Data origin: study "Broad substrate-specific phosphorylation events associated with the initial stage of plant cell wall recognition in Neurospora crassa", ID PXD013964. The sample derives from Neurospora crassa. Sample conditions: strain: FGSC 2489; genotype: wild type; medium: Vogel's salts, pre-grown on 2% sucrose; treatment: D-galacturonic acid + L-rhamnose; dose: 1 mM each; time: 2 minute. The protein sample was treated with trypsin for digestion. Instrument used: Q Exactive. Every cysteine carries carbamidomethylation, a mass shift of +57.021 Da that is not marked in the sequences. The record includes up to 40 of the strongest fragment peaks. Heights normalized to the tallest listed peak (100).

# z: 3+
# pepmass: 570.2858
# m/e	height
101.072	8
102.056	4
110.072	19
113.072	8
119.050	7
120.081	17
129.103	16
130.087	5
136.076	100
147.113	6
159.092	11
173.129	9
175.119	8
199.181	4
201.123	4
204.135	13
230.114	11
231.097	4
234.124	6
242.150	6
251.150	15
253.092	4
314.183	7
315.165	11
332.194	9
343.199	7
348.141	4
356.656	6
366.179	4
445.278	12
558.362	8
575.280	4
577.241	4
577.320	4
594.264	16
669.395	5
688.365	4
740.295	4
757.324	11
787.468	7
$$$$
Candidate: RDETETFDELIGKR
Confidence: 0.60
Could also be: LSSSEIEKMVEEAEK (prob. 0.05)
What each peak is (best match):
102.056 → imm E
120.081 → imm F
175.119 → y1